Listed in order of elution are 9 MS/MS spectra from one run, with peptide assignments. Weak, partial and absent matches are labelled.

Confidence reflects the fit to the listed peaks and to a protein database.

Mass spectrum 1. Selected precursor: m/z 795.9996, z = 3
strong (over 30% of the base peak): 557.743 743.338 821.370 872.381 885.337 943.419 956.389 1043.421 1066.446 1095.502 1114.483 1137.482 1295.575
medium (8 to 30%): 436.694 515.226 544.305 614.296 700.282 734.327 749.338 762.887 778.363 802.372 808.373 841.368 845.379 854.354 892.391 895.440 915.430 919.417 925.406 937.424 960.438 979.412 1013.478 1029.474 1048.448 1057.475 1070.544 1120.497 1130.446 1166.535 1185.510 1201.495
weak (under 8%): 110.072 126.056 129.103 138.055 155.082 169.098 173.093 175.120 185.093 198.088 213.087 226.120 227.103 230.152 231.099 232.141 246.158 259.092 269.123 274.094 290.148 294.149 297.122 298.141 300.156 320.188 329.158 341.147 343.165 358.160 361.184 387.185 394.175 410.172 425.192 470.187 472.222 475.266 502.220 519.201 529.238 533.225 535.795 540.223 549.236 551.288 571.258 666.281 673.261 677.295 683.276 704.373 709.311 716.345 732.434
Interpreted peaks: 872.381 [b8], 557.743 [b11++], 943.419 [b9], 1066.446 [y10-CH4SO], 885.337 [y7], 743.338 [b7], 1114.483 [b11], 956.389 [y8], 1137.482 [y11-CH4SO], 1043.421 [y9], 614.296 [b6], 979.412 [y9-CH4SO], 1130.446 [y10], 1185.510 [b12], 1201.495 [y11], 1029.474 [a10], 925.406 [b9-H2O], 1057.475 [b10], 515.226 [b5], 436.694 [b8++], 329.158 [b3], 683.276 [y5], 549.236 [b11-NH3++], 472.222 [b9++], 129.103 [y1-H2O], 425.192 [y3], 529.238 [b10++], 294.149 [y2], 470.187 [y8-NH3++], 259.092 [internal-EE], 231.099 [internal-EE-CO], 230.152 [y2-CH4SO]
Rank 1: RGN(deam)GEVEEANGAASSASDEEMM(ox)K, likely; or RGN(deam)GEVEEANGAASSASDEEM(ox)MK, unlikely

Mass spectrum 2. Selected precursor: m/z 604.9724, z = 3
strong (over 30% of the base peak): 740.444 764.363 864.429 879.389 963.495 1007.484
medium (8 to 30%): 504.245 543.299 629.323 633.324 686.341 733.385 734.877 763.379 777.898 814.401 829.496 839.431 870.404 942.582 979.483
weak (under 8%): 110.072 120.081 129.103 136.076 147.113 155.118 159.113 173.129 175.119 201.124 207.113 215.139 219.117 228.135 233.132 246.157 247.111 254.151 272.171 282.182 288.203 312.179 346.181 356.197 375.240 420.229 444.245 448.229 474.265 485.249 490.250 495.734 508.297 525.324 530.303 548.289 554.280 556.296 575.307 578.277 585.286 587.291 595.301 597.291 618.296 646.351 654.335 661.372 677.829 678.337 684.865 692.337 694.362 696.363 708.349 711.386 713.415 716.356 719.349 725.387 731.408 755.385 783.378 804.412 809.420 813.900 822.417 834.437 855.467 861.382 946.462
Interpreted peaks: 763.379 [y14++], 543.299 [y9++], 686.341 [y12++], 734.877 [y13++], 629.323 [y11++], 822.417 [y7-NH3], 175.119 [y1], 813.900 [y15++], 525.324 [y4], 159.113 [a2], 508.297 [y4-NH3], 694.362 [y6-NH3], 677.829 [y12-NH3++], 711.386 [y6], 120.081 [F immonium], 272.171 [y2], 356.197 [y6++], 420.229 [y7++]
Rank 1: SVTGPNGDFVQGEPRPR, probable
Monoisotopic mass: 1811.8915 Da
Error: +2.2 ppm
Matched intensity: 14%
Cleavages seen: 11 of 16
Stretches of unproven order: S1-V2, G7-D8, F9-V10, G12-E13, P14-R15

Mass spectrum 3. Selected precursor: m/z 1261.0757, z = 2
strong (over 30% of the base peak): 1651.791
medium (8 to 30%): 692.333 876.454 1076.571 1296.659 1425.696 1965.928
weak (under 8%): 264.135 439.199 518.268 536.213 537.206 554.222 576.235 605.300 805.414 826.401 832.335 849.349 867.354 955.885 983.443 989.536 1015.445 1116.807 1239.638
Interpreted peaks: 1651.791 [y17], 1296.659 [y14], 1076.571 [y12], 692.333 [y8], 1425.696 [y15], 876.454 [y10], 536.213 [b4-H2O], 805.414 [y9], 1239.638 [y13], 989.536 [y11], 867.354 [b7], 849.349 [b7-H2O], 605.300 [y7], 826.401 [y17++], 518.268 [y6], 439.199 [b3], 554.222 [b4], 264.135 [a2]
Rank 1: QYFDPSEPEEGYSLAISSGTGGAR selected as M+3, confident
Monoisotopic mass: 2517.1296 Da
Matched intensity: 87%
Cleavages seen: 13 of 23
Stretches of unproven order: Q1-F3, P5-E7, P8-E9, G19-R24

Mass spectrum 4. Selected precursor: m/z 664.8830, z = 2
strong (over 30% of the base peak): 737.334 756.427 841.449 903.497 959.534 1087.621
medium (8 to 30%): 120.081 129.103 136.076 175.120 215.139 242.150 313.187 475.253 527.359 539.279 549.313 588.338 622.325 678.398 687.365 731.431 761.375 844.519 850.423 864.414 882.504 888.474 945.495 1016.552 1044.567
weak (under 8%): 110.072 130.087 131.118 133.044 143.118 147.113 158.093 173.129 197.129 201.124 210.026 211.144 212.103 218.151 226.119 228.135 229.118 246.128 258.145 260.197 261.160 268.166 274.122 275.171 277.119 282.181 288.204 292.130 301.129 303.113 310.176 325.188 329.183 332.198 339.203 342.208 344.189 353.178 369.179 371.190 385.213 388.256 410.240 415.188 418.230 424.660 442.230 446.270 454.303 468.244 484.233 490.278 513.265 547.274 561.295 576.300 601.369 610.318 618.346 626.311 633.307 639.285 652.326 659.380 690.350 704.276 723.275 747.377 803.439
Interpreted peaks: 756.427 [y8], 1087.621 [y11], 903.497 [y9], 313.187 [b3], 242.150 [b2], 129.103 [y1-H2O], 120.081 [F immonium], 475.253 [y5], 588.338 [y6], 147.113 [y1], 201.124 [y2-NH3], 659.380 [y7], 130.087 [y1-NH3], 329.183 [y3-H2O], 339.203 [internal-PALG], 418.230 [y4], 410.240 [internal-PALGA], 332.198 [internal-ALF], 282.181 [internal-PAL], 371.190 [internal-LGAE], 218.151 [y2]
Rank 1: IQALFPALGAEAK, confident
Monoisotopic mass: 1327.7500 Da
Error: +1.1 ppm
Matched intensity: 36%
Cleavages seen: 10 of 12
Stretches of unproven order: I1-Q2, A10-E11

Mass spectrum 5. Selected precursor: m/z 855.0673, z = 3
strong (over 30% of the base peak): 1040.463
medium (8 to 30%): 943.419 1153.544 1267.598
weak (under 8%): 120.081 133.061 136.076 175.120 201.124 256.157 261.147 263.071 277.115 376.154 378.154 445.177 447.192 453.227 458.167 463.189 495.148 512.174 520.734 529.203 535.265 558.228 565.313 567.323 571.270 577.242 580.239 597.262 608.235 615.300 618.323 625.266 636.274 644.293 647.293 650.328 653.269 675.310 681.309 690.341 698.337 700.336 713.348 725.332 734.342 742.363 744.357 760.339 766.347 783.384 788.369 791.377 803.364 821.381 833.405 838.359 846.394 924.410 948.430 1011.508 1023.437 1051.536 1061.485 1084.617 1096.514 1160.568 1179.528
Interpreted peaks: 1040.463 [y8], 1267.598 [y10], 943.419 [y7], 1153.544 [y9], 766.347 [y6-NH3], 520.734 [y8++], 1179.528 [b11-H2O], 1023.437 [y8-NH3], 783.384 [y6], 791.377 [b7], 565.313 [y5], 734.342 [y12++], 120.081 [F immonium], 175.120 [y1], 136.076 [Y immonium], 675.310 [y11-NH3++], 463.189 [internal-LDSM(ox)], 201.124 [internal-TV]
Rank 1: LAAC(cam)FLDSM(ox)ATVNLPC(cam)W(diox)GYGIR, possible

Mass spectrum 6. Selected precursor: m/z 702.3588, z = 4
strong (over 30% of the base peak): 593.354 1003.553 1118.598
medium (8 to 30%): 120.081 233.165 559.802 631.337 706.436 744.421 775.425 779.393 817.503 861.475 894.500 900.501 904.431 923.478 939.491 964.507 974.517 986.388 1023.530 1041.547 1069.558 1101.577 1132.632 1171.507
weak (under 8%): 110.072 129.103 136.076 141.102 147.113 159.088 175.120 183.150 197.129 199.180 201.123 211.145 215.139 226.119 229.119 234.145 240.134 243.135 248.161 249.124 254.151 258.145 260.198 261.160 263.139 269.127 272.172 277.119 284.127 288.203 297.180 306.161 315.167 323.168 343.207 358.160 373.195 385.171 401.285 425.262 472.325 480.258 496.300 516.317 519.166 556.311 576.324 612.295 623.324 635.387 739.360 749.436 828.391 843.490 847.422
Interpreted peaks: 593.354 [y5], 1171.507 [b11], 1023.530 [y9], 894.500 [y8], 706.436 [y6], 612.295 [b6], 576.324 [y5-NH3], 496.300 [y4], 297.180 [y5++], 175.120 [y1], 425.262 [y3], 288.203 [y2], 243.135 [internal-IE], 183.150 [a2], 315.167 [internal-NLS], 215.139 [internal-IE-CO], 358.160 [internal-EDI], 385.171 [internal-PDAT], 201.123 [internal-LS], 110.072 [H immonium], 211.145 [b2], 284.127 [internal-PDA], 240.134 [internal-EK-H2O], 229.119 [internal-DI], 258.145 [internal-EK]
Rank 1: IPDATNLSDEDIEKQLEGMLPAHLR selected as M+1, probable
Monoisotopic mass: 2804.4015 Da
Matched intensity: 33%
Cleavages seen: 11 of 24
Stretches of unproven order: I1-P2, D3-N6, L7-D11, I12-L16, G18-M19

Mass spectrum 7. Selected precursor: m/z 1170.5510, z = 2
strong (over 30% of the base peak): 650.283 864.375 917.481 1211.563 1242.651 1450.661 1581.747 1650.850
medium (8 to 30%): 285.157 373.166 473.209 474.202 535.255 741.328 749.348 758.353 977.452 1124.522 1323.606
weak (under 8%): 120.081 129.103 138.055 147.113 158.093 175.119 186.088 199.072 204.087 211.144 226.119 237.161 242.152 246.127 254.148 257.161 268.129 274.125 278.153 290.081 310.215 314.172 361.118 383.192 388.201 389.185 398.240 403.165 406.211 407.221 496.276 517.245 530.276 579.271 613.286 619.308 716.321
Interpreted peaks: 1211.563 [y10], 1450.661 [y12-H2O], 864.375 [y7], 1581.747 [y13], 650.283 [y5], 1124.522 [y9], 749.348 [y6], 977.452 [y8], 285.157 [b3], 474.202 [internal-LC(cam)EA], 535.255 [y4], 741.328 [b7-NH3], 758.353 [b7], 361.118 [internal-C(cam)EA], 388.201 [y3-H2O], 517.245 [y4-H2O], 398.240 [b4], 186.088 [b2], 406.211 [y3], 403.165 [internal-LC(cam)E], 290.081 [internal-C(cam)E], 268.129 [b3-NH3], 389.185 [y3-NH3], 278.153 [y2], 158.093 [a2], 314.172 [internal-EAL], 120.081 [F immonium], 129.103 [y1-H2O], 257.161 [a3], 147.113 [y1]
Rank 1: NAVLC(cam)EALQ(deam)QSFLDVDEQMK selected as M+1, possible; or NAVLC(cam)EALQQ(deam)SFLDVDEQMK selected as M+1, unlikely

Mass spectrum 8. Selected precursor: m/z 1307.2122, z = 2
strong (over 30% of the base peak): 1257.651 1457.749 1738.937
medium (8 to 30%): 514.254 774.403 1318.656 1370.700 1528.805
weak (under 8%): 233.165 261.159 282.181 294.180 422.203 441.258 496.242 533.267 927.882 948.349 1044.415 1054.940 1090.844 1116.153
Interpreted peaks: 1257.651 [y12], 1738.937 [y17], 1457.749 [y14], 1528.805 [y15], 514.254 [internal-PTLSD], 774.403 [y7], 1370.700 [y13], 533.267 [y5], 261.159 [b2], 233.165 [a2], 282.181 [internal-PIA]
Rank 1: FLVPTLSDPIASLPSLADQLSSSPR selected as M+2, probable
Monoisotopic mass: 2610.3905 Da
Matched intensity: 82%
Cleavages seen: 8 of 24
Stretches of unproven order: F1-L2, V3-D8, P9-I10, P14-D18, Q19-L20, S21-R25

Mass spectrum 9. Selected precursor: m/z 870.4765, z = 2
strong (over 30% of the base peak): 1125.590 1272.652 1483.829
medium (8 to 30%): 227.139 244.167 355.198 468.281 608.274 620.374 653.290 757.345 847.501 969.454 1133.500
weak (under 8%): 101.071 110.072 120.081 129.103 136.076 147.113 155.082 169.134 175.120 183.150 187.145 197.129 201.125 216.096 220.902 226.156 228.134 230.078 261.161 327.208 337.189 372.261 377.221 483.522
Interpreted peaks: 1272.652 [y10], 1125.590 [y9], 355.198 [b3], 227.139 [b2], 468.281 [b4], 620.374 [y5], 847.501 [y7], 244.167 [y2], 372.261 [y3], 120.081 [F immonium], 377.221 [internal-FTK], 327.208 [a3], 129.103 [y1-H2O], 337.189 [b3-H2O], 228.134 [internal-VQ], 261.161 [internal-LF], 136.076 [Y immonium], 147.113 [y1], 230.078 [internal-DN], 226.156 [y2-H2O], 101.071 [Q immonium]
Rank 1: (fo)-VVQLFYDNIFTKPK, probable
Monoisotopic mass: 1738.9294 Da
Error: +5.2 ppm
Matched intensity: 72%
Cleavages seen: 9 of 13
Stretches of unproven order: V1-V2, Y6-D7, N8-I9, F10-T11

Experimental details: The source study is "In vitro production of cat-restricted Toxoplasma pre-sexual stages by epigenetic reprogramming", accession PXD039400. The study covers Homo sapiens and Toxoplasma gondii RH. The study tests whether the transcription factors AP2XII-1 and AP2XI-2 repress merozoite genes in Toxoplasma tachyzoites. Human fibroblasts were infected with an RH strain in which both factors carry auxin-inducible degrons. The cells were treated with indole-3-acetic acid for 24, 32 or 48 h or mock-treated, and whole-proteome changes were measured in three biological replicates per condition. Recorded for this sample: strain: RH AP2XII-1 mAID / AP2XI-2 mAID; material: infected human foreskin fibroblast cells; genotype: AP2XII-1 and AP2XI-2 conditional double knockdown (auxin-inducible degron); treatment: indole-3-acetic acid (AP2 depletion); time: 48 h; medium: DMEM with 10% fetal bovine serum. The protease here was trypsin. Acquired on Q Exactive HF.